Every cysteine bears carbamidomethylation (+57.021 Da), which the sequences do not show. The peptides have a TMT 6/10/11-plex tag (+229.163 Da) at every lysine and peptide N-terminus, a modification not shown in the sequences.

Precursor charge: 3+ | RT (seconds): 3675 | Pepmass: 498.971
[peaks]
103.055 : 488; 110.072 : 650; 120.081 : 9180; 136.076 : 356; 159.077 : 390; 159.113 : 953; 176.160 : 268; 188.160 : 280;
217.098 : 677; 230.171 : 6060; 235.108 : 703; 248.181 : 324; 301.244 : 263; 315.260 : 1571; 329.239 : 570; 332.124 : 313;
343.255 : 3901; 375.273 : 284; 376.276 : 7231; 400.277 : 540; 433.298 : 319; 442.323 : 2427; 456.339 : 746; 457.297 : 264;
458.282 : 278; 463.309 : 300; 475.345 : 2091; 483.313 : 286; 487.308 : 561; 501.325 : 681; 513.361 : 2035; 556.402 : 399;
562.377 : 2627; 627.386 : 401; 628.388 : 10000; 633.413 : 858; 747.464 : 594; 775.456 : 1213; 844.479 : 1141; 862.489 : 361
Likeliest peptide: IVADFSASVK
P(correct): 99%
Mods: only the fixed ones
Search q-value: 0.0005
Protein's organism: Mus musculus
Observed mass: 1493.891 Da
Order not fixed by the main ion series: none
Peak annotations:
376.276 y1
475.345 y2
562.377 y3
633.413 y4
343.255 b1
442.323 b2
513.361 b3
628.388 b4
775.456 b5
862.489 b6
844.479 b6-H2O
315.260 a1
747.464 a5
159.077 int. SA
217.098 int. FS-H2O
235.108 int. FS
120.081 imm. F
230.171 tag ion

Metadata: Sample source (organism): Mus musculus. Gastrocnemius or tibialis anterior lysed in SDC, trypsin digested, TMT 10-plex labeled, high-pH fractionated into 12 fractions; nanoLC (EASY-nLC 1000, C18, 90 min gradient) on Q Exactive HF, HCD. Experimental condition: material: skeletal muscle. The peptides result from digestion with trypsin. Measurements were performed with Q Exactive HF as the instrument.